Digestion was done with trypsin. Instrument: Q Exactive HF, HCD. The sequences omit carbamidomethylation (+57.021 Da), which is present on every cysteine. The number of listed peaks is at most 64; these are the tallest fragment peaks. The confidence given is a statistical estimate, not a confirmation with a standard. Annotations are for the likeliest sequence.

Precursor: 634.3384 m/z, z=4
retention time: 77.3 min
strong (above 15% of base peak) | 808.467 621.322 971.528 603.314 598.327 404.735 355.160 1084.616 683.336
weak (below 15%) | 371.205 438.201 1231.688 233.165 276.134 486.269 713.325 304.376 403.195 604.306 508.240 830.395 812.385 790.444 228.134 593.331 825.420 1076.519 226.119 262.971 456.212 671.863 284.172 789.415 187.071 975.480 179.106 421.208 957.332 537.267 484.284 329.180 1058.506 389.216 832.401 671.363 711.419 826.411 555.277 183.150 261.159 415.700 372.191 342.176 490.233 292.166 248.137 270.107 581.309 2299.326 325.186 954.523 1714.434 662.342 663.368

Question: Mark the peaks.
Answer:
284.172  y2 +HK
371.205  y3 +S
484.284  y4 +L
598.327  y5 +N
711.419  y6 +I
808.467  y7 +P
404.735  y7++
971.528  y8 +Y
486.269  y8++
1084.616  y9 +I
1231.688  y10 +F
292.166  b2 +KY
421.208  b3 +E
508.240  b4 +S
621.322  b5 +I
789.415  b7 +PA
975.480  b9 +GE
1076.519  b10 +T
581.309  y5-NH3
790.444  y7-H2O
671.363  y11-H2O++
671.863  y11-NH3++
403.195  b3-H2O
490.233  b4-H2O
603.314  b5-H2O
604.306  b5-NH3
1058.506  b10-H2O
593.331  a5
187.071  internal GE
226.119  internal PAG
228.134  internal VQ
233.165  internal FI-CO
248.137  internal QF-CO
261.159  internal FI
276.134  internal QF
325.186  internal PIN
329.180  internal TVQ
355.160  internal PAGE
389.216  internal QFI
456.212  internal PAGET
555.277  internal PAGETV

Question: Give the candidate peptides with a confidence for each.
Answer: KYESIPAGETVQFIYPINLSHK
Estimated probability: 0.99
Close rivals: none

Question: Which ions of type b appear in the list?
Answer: b2, b3, b4, b5, b7, b9 and b10.

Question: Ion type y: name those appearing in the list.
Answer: y2, y3, y4, y5, y6, y7, y8, y9 and y10.

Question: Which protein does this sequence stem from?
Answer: Transglutaminase (AGAP009099, D2K8K8), residues 701 to 722.